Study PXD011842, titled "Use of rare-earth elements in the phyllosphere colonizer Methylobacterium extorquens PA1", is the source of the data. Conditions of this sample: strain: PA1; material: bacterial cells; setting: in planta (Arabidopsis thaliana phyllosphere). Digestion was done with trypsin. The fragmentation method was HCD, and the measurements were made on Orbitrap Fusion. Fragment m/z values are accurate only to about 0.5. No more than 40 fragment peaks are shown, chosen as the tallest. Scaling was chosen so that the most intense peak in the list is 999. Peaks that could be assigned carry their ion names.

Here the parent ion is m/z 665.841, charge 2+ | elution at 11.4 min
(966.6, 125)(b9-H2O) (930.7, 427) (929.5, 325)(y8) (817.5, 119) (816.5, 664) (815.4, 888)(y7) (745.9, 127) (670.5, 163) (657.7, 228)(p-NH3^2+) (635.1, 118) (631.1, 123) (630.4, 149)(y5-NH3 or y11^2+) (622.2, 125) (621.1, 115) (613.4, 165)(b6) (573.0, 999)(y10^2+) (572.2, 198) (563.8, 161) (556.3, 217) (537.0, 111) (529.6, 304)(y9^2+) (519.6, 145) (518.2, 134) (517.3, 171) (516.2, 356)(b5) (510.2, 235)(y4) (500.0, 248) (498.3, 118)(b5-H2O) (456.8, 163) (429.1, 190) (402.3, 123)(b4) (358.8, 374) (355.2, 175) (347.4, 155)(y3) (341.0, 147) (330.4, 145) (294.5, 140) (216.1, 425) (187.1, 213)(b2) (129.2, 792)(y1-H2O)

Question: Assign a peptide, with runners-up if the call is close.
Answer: ADSKNPAHYSIK
How sure: secure, 99%

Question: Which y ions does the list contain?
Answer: y3, y4, y7, y8, y9 and y10.

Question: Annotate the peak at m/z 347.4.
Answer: Peak at m/z 347.4, assigned y3: the last 3 residues (SIK), charge 1+.

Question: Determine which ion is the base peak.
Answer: mz=573.0; ion=y10^2+; description=the last 10 residues (SKNPAHYSIK), charge 2+